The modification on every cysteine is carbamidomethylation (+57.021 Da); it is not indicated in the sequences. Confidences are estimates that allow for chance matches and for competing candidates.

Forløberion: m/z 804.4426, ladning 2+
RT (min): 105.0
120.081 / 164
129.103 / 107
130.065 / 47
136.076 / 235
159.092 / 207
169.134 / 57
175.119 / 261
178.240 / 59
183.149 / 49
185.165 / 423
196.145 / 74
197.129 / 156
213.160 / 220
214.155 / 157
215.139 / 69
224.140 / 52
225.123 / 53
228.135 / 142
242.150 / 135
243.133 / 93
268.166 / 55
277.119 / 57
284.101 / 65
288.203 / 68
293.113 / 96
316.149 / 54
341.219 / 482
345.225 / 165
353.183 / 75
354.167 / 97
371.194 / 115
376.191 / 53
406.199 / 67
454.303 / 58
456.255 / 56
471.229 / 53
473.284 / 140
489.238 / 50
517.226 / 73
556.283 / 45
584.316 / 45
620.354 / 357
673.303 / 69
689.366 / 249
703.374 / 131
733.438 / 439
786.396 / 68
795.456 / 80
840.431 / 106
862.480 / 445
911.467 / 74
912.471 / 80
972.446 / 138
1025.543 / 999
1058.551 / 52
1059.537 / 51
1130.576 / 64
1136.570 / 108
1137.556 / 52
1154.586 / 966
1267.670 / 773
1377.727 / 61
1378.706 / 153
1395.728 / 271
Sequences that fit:
1) LVQLEYELFQGLR, probability 99%
Monoisotopic mass: 1606.8719 Da | Share of listed intensity explained: 77%
Marked peaks: {"Imm-F": 120.081, "Imm-Y": 136.076, "y(1)+": 175.119, "a(2)+": 185.165, "b(2)+": 213.160, "int(QL-CO)": 214.155, "int(LE-CO)": 215.139, "int(LE-H2O)": 225.123, "int(VQ)": 228.135, "int(QL)": 242.150, "int(LE)": 243.133, "y(2)+": 288.203, "int(EY)": 293.113, "b(3)+": 341.219, "y(3)+": 345.225, "int(QLE-H2O)": 353.183, "int(QLE)": 371.194, "int(LEY)": 406.199, "b(4)+": 454.303, "y(4)-NH3+": 456.255, "y(4)+": 473.284, "y(5)+": 620.354, "y(11)-H2O++": 689.366, "y(6)+": 733.438, "y(7)+": 862.480, "y(8)+": 1025.543, "y(9)-H2O+": 1136.570, "y(9)-NH3+": 1137.556, "y(9)+": 1154.586, "y(10)+": 1267.670, "y(11)-H2O+": 1377.727, "y(11)-NH3+": 1378.706, "y(11)+": 1395.728}

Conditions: The analysed material came from Moorella thermoacetica ATCC 39073. Recorded for this sample: strain: ATCC 39073. The peptides come from proteins digested with trypsin. Mass spectrometer Orbitrap Fusion Lumos, fragmentation HCD.